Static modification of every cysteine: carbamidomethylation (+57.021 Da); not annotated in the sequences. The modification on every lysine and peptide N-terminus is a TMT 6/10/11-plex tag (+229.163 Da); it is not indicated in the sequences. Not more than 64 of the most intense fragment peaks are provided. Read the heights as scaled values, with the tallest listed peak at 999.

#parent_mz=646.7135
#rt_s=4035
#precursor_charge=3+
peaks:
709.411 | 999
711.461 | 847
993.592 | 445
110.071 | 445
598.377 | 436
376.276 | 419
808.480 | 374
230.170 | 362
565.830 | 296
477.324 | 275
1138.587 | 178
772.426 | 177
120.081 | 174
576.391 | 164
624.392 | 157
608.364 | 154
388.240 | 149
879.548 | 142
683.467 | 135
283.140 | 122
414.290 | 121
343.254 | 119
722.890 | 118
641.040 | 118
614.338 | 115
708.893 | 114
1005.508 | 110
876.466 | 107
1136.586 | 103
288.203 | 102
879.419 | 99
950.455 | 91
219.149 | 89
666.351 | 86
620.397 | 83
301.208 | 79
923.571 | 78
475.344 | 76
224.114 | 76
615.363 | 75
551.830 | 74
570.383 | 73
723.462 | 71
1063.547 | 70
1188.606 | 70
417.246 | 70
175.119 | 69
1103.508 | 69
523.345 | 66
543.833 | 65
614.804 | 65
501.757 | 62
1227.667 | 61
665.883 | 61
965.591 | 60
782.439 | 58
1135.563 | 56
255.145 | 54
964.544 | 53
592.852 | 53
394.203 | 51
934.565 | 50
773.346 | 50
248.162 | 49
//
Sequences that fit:
#1 ASPLLPANHVTMTK | 99%
Modifications: only the fixed ones; Molecular formula: C81[13C]8H150N20[15N]2O23S; Monoisotopic mass: 1937.1174 Da; Backbone bonds with an ion: 11 of 13; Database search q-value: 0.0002; From protein: isoleucine--tRNA ligase (IARS2, A0ABI7W322); Location: 400-413; Taxon: Felis catus; Precursor neutral mass: 1937.119 Da; Residues the ladder does not order: P3-L4, P6-A7
Ions assigned: 110.071 -> H immonium, 230.170 -> intact tag, 283.140 -> int(PAN), 301.208 -> b1, 376.276 -> y1, 388.240 -> b2, 477.324 -> y2, 565.830 -> b9^2+, 570.383 -> a4, 598.377 -> b4, 608.364 -> y3, 614.338 -> y9^2+, 615.363 -> b10^2+, 641.040 -> parent-NH3^3+, 665.883 -> b11^2+, 683.467 -> a5, 709.411 -> y4, 711.461 -> b5, 722.890 -> b12-NH3^2+, 808.480 -> y5, 879.548 -> b7, 993.592 -> b8, 1227.667 -> y9

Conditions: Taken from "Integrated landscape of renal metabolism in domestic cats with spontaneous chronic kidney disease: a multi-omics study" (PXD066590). Species sampled: Felis catus. The sample: material: kidney medulla. Cleavage enzyme: trypsin. Instrument | Orbitrap Fusion Lumos.